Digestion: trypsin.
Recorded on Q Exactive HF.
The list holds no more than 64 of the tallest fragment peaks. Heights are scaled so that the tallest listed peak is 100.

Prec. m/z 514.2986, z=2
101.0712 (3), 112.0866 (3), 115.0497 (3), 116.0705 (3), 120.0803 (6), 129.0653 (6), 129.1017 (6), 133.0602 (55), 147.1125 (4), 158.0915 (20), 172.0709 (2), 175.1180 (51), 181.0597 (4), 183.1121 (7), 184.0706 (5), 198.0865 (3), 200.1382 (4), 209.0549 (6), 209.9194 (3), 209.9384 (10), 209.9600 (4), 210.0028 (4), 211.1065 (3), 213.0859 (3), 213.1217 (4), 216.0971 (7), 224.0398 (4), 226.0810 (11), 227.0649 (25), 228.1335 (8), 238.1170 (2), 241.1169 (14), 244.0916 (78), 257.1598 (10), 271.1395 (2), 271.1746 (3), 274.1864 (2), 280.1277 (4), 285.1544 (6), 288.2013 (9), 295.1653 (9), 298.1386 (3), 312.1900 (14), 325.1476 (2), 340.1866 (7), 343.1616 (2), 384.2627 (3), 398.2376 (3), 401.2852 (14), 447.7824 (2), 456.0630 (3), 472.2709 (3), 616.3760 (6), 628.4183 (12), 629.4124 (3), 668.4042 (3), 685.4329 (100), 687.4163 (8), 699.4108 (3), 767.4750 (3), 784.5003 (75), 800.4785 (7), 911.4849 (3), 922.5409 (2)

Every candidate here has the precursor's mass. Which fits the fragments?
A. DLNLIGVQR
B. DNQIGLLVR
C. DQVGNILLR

Answer: C (DQVGNILLR).

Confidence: firm
Assignments: y(1) 175.1180, y(2) 288.2013, y(3) 401.2852, y(6) 685.4329, y(7) 784.5003, b(2) 244.0916, b(3) 343.1616, y(1)-NH3 158.0915, y(2)-NH3 271.1746, y(3)-NH3 384.2627, y(6)-NH3 668.4042, y(7)-NH3 767.4750, b(2)-H2O 226.0810, b(2)-NH3 227.0649, b(3)-H2O 325.1476, a(2) 216.0971, int. GN 172.0709, int. QV-CO 200.1382, int. QV 228.1335, int. VGN 271.1395, int. QVG 285.1544, int. GNIL 398.2376, Q immonium 101.0712, R-NH3 immonium 112.0866